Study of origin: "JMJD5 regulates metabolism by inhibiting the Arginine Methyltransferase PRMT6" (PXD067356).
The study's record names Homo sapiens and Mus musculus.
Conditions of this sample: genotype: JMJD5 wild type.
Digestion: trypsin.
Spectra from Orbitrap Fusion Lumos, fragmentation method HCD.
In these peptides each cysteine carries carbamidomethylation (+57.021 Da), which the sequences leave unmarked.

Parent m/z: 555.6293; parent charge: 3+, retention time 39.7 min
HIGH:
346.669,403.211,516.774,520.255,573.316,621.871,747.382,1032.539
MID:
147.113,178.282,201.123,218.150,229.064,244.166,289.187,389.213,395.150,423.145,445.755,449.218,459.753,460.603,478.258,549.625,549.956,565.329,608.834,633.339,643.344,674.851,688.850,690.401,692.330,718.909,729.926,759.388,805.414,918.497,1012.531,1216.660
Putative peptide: MN[Ammonia-loss]GHLRLLNIACAAK
Estimated probability: 75%
Annotation:
147.113  y1
201.123  y2-NH3
218.150  y2
229.064  b2
289.187  y3
346.669  b6 2+
395.150  a4
403.211  b7 2+
423.145  b4
449.218  y4
459.753  b8 2+
460.603  y12 3+
516.774  b9 2+
520.255  y5
549.625  p-H2O 3+
549.956  p-NH3 3+
565.329  y10 2+
573.316  b10 2+
608.834  b11 2+
621.871  y11 2+
633.339  y6
688.850  b12 2+
690.401  y12 2+
692.330  b6
718.909  y13 2+
747.382  y7
805.414  b7
918.497  b8
1032.539  b9
1216.660  b11